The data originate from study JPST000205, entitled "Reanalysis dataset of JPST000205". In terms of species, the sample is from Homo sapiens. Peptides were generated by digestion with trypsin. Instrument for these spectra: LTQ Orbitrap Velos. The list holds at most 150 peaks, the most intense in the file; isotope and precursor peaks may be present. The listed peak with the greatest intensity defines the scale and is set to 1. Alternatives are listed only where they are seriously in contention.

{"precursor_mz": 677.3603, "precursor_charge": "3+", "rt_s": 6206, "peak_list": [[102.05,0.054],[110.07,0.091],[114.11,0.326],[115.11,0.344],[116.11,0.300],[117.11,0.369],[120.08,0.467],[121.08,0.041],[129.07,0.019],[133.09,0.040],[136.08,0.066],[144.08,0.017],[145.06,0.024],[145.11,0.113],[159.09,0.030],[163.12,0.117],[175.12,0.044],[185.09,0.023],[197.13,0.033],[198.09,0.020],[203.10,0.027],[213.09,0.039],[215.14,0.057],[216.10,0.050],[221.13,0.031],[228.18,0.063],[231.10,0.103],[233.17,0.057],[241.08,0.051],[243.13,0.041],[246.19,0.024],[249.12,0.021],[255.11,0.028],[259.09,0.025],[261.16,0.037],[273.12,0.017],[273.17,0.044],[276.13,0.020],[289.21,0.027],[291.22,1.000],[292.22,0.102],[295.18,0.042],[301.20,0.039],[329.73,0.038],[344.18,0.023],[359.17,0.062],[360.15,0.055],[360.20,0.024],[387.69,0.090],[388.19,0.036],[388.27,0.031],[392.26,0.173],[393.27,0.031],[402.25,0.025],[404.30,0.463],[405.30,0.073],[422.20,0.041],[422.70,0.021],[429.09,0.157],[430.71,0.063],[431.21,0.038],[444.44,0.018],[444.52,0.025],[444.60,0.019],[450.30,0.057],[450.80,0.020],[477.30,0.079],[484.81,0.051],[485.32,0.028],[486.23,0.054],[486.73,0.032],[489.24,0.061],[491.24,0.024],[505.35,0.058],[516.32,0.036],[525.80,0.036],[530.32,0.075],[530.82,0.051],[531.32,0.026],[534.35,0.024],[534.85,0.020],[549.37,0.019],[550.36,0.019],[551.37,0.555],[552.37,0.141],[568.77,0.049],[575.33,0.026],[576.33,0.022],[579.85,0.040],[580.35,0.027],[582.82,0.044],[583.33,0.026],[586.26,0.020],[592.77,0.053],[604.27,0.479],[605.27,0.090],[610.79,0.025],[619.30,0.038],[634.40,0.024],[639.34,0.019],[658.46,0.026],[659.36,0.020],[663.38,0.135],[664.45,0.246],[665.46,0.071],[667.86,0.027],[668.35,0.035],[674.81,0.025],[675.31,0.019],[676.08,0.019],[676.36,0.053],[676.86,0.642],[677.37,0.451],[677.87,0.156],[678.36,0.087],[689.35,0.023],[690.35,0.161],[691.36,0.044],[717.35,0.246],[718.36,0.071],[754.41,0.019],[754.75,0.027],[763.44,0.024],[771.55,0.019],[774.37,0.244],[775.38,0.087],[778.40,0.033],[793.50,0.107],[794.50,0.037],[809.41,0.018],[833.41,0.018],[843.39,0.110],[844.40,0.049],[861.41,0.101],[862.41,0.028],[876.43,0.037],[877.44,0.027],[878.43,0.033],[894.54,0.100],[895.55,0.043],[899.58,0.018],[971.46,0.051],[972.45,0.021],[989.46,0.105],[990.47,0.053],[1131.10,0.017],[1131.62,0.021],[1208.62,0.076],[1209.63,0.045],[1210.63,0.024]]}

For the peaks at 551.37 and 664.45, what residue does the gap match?
Between the peaks lies a gap of 113.08, matching leucine or isoleucine (L/I), for which the residue mass is 113.08.

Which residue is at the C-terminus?
K, that is, lysine.

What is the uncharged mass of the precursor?
Result 2029.059 Da; calc: (m/z − 1.00728) × 3.

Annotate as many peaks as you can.
291.22 is y1 +K[iTRAQ4plex] | 404.30 is y2 +I | 551.37 is y3 +F | 664.45 is y4 +I | 793.50 is y5 +E | 894.54 is y6 +T | 273.17 is b1 +[iTRAQ4plex]-Q | 360.20 is b2 +S | 489.24 is b3 +E | 604.27 is b4 +D | 717.35 is b5 +L | 774.37 is b6 +G | 861.41 is b7 +S | 989.46 is b8 +Q | 586.26 is b4-H2O | 843.39 is b7-H2O | 971.46 is b8-H2O | 833.41 is a7 | 677.37 is precursor³⁺ | 145.06 is internal GS | 198.09 is internal SQ-H2O | 203.10 is internal TE-CO | 213.09 is internal TE-H2O | 215.14 is internal EI-CO | 216.10 is internal SQ | 221.13 is internal FT-CO | 231.10 is internal TE | 233.17 is internal IF-CO | 243.13 is internal EI | 249.12 is internal FT | 255.11 is internal GSQ-H2O | 261.16 is internal IF | 273.12 is internal GSQ | 344.18 is internal TEI | 102.05 is immonium E | 120.08 is immonium F | 114.11 is reporter | 115.11 is reporter | 116.11 is reporter | 117.11 is reporter | 121.08 is immonium F 13C | 292.22 is y1 13C | 405.30 is y2 13C | 552.37 is y3 13C | 605.27 is b4 13C | 665.46 is y4 13C | 718.36 is b5 13C | 775.38 is b6 13C | 794.50 is y5 13C | 844.40 is b7-H2O 13C | 862.41 is b7 13C | 895.55 is y6 13C | 990.47 is b8 13C

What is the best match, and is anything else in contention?
- [iTRAQ4plex]-QSEDLGSQFTEIFIK[iTRAQ4plex] | near certain